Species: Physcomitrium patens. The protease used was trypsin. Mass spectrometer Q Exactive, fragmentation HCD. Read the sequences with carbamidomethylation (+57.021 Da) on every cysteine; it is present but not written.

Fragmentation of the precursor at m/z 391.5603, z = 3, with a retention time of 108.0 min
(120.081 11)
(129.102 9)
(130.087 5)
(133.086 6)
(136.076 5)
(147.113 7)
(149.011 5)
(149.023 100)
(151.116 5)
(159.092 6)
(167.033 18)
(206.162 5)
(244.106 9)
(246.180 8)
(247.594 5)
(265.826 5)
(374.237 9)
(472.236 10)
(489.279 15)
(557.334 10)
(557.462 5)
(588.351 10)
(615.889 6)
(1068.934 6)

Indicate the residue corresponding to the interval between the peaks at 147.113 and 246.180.
Spacing 99.067 -> valine (V), residue mass 99.068.

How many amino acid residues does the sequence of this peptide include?
It has 10 residues.

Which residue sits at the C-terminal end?
Lysine [K].

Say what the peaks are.
129.102 (y1-H2O); 130.087 (y1-NH3); 147.113 (y1); 159.092 (W immonium); 246.180 (y2); 472.236 (b4); 489.279 (y4); 588.351 (y5)

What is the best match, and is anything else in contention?
KVDEIVGWVK [almost certain, 99%]

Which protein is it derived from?
Protein disulfide-isomerase (LOC112288618, Q8LSK4), residues 119 to 128.

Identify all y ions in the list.
y1, y2, y4 and y5.

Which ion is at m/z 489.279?
The peak at m/z 489.279 comes from y4, that is, the last 4 residues (GWVK), charge 1+.